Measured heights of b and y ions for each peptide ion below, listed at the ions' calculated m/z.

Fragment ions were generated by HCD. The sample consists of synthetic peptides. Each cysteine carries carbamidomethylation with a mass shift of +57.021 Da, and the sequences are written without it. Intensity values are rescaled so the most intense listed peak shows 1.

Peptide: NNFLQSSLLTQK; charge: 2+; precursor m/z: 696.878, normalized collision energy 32
147.113 (0.074) <y1>
229.093 (1.000) <b2>
275.171 (0.100) <y2>
376.162 (0.949) <b3>
376.219 (0.434) <y3>
452.759 (0.012) <y8^2+>
489.246 (0.050) <b4>
489.303 (0.186) <y4>
509.301 (0.006) <y9^2+>
582.835 (0.007) <y10^2+>
602.387 (0.100) <y5>
617.304 (0.016) <b5>
689.419 (0.195) <y6>
704.336 (0.007) <b6>
776.451 (0.570) <y7>
904.510 (0.509) <y8>
1017.594 (0.537) <y9>
1164.662 (0.242) <y10>

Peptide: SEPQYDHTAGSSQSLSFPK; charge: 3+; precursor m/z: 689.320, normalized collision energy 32
147.113 (0.167) <y1>
217.082 (0.570) <b2>
244.166 (0.940) <y2>
391.234 (0.228) <y3>
478.266 (0.254) <y4>
678.382 (0.305) <y6>
806.441 (0.132) <y7>
812.884 (0.256) <y15^2+>
876.913 (0.211) <y16^2+>
893.473 (0.156) <y8>
925.439 (1.000) <y17^2+>
1037.526 (0.562) <y10>
1108.563 (0.282) <y11>
1209.611 (0.198) <y12>

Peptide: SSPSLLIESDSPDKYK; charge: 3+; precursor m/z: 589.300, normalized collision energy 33
147.113 (0.279) <y1>
175.071 (1.000) <b2>
219.639 (0.079) <y3^2+>
272.124 (0.028) <b3>
310.176 (0.282) <y2>
325.679 (0.323) <y5^2+>
369.195 (0.563) <y6^2+>
426.709 (0.064) <y7^2+>
438.271 (0.314) <y3>
470.225 (0.280) <y8^2+>
472.240 (0.034) <b5>
534.746 (0.208) <y9^2+>
553.298 (0.124) <y4>
585.324 (0.016) <b6>
591.288 (0.472) <y10^2+>
647.830 (0.385) <y11^2+>
650.351 (0.757) <y5>
704.372 (0.385) <y12^2+>
737.383 (0.651) <y6>
747.888 (0.639) <y13^2+>
796.414 (0.888) <y14^2+>
839.930 (0.028) <y15^2+>
852.410 (0.274) <y7>
939.442 (0.730) <y8>
1068.484 (0.883) <y9>
1181.568 (0.525) <y10>
1294.652 (0.210) <y11>
1407.737 (0.040) <y12>
1494.769 (0.041) <y13>

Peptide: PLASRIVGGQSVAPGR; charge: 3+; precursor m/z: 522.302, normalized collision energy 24
165.100 (0.010) <y3^2+>
175.119 (0.005) <y1>
200.619 (0.010) <y4^2+>
211.144 (0.155) <b2>
232.140 (0.006) <y2>
263.161 (0.007) <b5^2+>
282.181 (0.032) <b3>
293.669 (0.014) <y6^2+>
319.703 (0.021) <b6^2+>
329.193 (0.106) <y3>
357.698 (0.016) <y7^2+>
369.237 (0.068) <b7^2+>
386.209 (0.004) <y8^2+>
397.748 (0.013) <b8^2+>
400.230 (0.211) <y4>
414.720 (0.008) <y9^2+>
426.259 (0.008) <b9^2+>
464.254 (0.005) <y10^2+>
490.288 (0.142) <b10^2+>
499.299 (0.099) <y5>
533.804 (0.140) <b11^2+>
583.338 (0.038) <b12^2+>
586.331 (0.156) <y6>
598.847 (0.015) <y12^2+>
618.857 (0.039) <b13^2+>
638.398 (0.011) <b6>
642.363 (0.096) <y13^2+>
677.881 (1.000) <y14^2+>
714.389 (0.010) <y7>
734.423 (0.321) <y15^2+>
737.467 (0.035) <b7>
771.411 (0.009) <y8>
794.488 (0.013) <b8>
828.432 (0.044) <y9>
851.510 (0.021) <b9>
979.568 (0.027) <b10>
1066.600 (0.017) <b11>

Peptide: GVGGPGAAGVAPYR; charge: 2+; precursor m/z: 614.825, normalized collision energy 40
136.074 (0.769) <Y immonium>
157.097 (0.382) <b2>
175.119 (1.000) <y1>
214.119 (0.104) <b3>
271.140 (0.076) <b4>
338.182 (0.082) <y2>
435.235 (0.292) <y3>
479.759 (0.091) <y10^2+>
506.272 (0.326) <y4>
605.341 (0.128) <y5>
662.362 (0.762) <y6>
733.399 (0.719) <y7>
804.436 (0.258) <y8>
861.458 (0.438) <y9>
958.510 (0.303) <y10>
1072.553 (0.146) <y12>

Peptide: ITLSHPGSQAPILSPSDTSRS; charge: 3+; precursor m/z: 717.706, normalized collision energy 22
215.139 (0.062) <b2>
375.175 (0.496) <y7^2+>
418.691 (0.248) <y8^2+>
450.231 (0.020) <y4>
461.243 (0.027) <b9^2+>
475.233 (0.091) <y9^2+>
496.762 (0.183) <b10^2+>
545.288 (0.240) <b11^2+>
552.314 (0.022) <b5>
565.258 (0.023) <y5>
580.301 (0.568) <y11^2+>
601.830 (0.592) <b12^2+>
615.820 (0.052) <y12^2+>
649.367 (0.060) <b6>
652.290 (0.069) <y6>
658.372 (0.486) <b13^2+>
701.888 (0.582) <b14^2+>
749.342 (1.000) <y7>
800.402 (0.026) <y16^2+>
836.374 (0.760) <y8>
912.448 (0.024) <y18^2+>
921.479 (0.025) <b9>
949.458 (0.290) <y9>
968.990 (0.084) <y19^2+>
992.516 (0.444) <b10>
1019.514 (0.022) <y20^2+>
1062.543 (0.052) <y10>
1159.595 (0.143) <y11>
1202.653 (0.136) <b12>
1315.737 (0.079) <b13>
1402.769 (0.081) <b14>